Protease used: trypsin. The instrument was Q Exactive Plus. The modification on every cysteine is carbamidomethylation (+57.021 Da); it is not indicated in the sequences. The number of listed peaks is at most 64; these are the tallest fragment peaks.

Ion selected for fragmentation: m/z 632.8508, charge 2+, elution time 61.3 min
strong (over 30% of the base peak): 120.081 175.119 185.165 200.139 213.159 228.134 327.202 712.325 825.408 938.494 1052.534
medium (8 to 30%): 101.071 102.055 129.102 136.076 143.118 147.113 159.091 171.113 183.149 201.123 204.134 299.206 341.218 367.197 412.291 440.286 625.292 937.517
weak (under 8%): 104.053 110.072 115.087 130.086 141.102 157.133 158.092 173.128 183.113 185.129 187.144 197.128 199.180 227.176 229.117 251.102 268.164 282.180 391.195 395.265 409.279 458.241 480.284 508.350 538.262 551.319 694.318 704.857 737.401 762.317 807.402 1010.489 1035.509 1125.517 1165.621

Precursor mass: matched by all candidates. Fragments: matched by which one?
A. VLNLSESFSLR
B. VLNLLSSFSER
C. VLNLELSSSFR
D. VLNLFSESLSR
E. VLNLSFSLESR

B. b and y ions matched in the spectrum: 8 for A, 12 for B, 8 for C, 8 for D and 9 for E.

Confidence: secure
Annotation: imm E (102.055) | imm F (120.081) | y1-NH3+ (158.092) | internal LS-CO (173.128) | y1+ (175.119) | internal LS-H2O (183.113) | a2+ (185.165) | internal LL-CO (199.180) | internal LN-CO (200.139) | internal LS (201.123) | b2+ (213.159) | internal LL (227.176) | internal LN (228.134) | a3+ (299.206) | b3+ (327.202) | internal LNL (341.218) | y3+ (391.195) | a4+ (412.291) | b4+ (440.286) | y4+ (538.262) | y5+ (625.292) | y6-H2O+ (694.318) | y6+ (712.325) | y7-H2O+ (807.402) | y7+ (825.408) | y8+ (938.494) | y9-NH3+ (1035.509) | y9+ (1052.534) | y10+ (1165.621)